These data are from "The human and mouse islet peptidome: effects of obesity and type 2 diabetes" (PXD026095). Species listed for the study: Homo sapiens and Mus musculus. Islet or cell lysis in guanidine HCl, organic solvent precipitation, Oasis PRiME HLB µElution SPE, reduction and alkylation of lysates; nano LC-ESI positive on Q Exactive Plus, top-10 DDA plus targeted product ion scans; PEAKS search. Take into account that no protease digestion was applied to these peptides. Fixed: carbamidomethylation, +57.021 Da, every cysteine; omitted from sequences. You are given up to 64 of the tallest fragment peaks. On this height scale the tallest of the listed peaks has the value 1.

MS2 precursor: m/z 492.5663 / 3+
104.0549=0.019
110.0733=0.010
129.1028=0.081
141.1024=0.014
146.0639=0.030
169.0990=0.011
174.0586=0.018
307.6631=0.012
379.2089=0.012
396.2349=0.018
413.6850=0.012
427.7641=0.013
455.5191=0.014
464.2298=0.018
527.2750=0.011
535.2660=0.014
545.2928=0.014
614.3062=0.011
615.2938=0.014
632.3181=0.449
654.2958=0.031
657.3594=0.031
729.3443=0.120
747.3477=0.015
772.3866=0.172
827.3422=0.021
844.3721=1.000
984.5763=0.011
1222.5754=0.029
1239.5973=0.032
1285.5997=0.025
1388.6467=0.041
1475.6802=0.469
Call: [+42.0106]-MQRRDDPAARMS, 99%
Formula: C57H98N22O20S2 | Calculated monoisotopic mass: 1474.6769 Da | Error: +0.1 ppm | Matched intensity: 85% | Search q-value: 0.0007 | Protein: KH domain-containing, RNA-binding, signal transduction-associated protein 1 (KHDRBS1, Q07666) | Position in protein: 1-12 | Taxon: Homo sapiens | Measured neutral mass: 1474.677 Da | Order not fixed by the main ion series: Q2-R4, A9-R10, M11-S12
Explained peaks:
| m/z | ion |
|---|---|
| 844.3721 | b6 |
| 1475.6802 | precursor |
| 632.3181 | y6 |
| 729.3443 | b5 |
| 1239.5973 | b10 |
| 146.0639 | a1 |
| 1222.5754 | b10-17 |
| 1285.5997 | y11-17 |
| 827.3422 | b6-17 |
| 104.0549 | imm(M) |
| 174.0586 | b1 |
| 396.2349 | internal PAAR |
| 464.2298 | y4 |
| 747.3477 | y7 |
| 615.2938 | y6-17 |
| 535.2660 | y5 |
| 141.1024 | internal PA-28 |
| 307.6631 | b4^2 |
| 413.6850 | b6-18^2 |
| 169.0990 | internal PA |
| 527.2750 | internal PAARM |
| 614.3062 | y6-18 |